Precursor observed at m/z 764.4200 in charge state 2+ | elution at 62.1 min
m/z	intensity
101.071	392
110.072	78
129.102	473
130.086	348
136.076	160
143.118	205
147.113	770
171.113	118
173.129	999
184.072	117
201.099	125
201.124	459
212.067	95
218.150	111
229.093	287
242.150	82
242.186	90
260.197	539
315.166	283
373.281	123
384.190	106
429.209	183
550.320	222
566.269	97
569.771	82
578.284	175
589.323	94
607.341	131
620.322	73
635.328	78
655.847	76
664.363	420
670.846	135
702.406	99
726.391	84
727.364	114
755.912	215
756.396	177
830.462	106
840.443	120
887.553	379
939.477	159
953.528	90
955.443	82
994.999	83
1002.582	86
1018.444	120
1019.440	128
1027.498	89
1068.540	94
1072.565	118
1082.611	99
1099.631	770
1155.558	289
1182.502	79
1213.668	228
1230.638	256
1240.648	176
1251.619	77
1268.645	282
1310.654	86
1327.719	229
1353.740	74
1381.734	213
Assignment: SINNPDMRVQILK - 99%
Precursor error: +1.0 ppm
Explained intensity: 73%
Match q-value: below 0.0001
Protein match: ATP-citrate synthase (Acly, Q91V92)
Residues: 969-981
Measured neutral mass: 1526.825 Da
What each peak is:
a2 173.13
y1 147.11
y9 1099.63
y2 260.20
y1-H2O 129.10
b2 201.12
y11++ 664.36
imm Q 101.07
y7 887.55
y1-NH3 130.09
b10 1155.56
NN internal 229.09
b3 315.17
b11 1268.65
y11 1327.72
y10 1213.67
y9++ 550.32
p-NH3++ 755.91
b12 1381.73
b4 429.21
a11 1240.65
b10++ 578.28
y10++ 607.34
NN-CO internal 201.10
y3 373.28
y9-NH3 1082.61
y2-H2O 242.19
b9 1027.50
y8 1002.58
b10-NH3++ 569.77
QI internal 242.15
b11-NH3 1251.62
y11-NH3++ 655.85
a12 1353.74
Probably co-isolated: GLQGTNQQLEEALK/2 at m/z 764.90, with b2 171.11, y5 589.32, y6 702.41, y7 830.46, y9 1072.57, y11 1230.64

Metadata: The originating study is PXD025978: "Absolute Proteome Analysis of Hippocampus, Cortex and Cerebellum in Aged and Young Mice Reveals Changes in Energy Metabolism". The origin of the sample is Mus musculus. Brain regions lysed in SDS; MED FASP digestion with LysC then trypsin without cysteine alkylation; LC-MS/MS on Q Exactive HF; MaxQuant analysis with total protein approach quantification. Sample details: strain: C57BL/10J; extract: SDS lysate, MED FASP LysC and trypsin digest. The peptides result from digestion with trypsin. Fragmentation: HCD; instrument: Q Exactive HF.